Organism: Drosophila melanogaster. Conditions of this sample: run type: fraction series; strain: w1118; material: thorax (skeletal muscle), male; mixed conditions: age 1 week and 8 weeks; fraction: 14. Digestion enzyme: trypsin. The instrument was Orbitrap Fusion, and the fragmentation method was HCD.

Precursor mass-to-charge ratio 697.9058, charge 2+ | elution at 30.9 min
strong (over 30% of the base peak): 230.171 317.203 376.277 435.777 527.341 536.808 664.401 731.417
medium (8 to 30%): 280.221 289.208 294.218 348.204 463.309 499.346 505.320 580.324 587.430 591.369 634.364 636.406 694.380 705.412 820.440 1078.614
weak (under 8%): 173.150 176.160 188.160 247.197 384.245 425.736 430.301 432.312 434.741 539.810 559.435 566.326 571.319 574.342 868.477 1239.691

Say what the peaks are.
731.417  y4+
230.171  tag ion
317.203  b1+
376.277  y1+
664.401  b4+
527.341  b3+
636.406  a4+
499.346  a3+
505.320  y2+
289.208  a1+
348.204  int. PLH
1078.614  y7+
634.364  y3+
868.477  y5+
434.741  y5++
425.736  y5-H2O++
539.810  y7++

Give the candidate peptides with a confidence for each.
(tmt)-SPLHPEEK(tmt)
Assignment confidence: confident, 99%
Not ruled out: n/a

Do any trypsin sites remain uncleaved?
Missed cleavages: none.

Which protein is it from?
Ankyrin 2, isoform U (Ank2, M9MRX4), residues 3087 to 3094.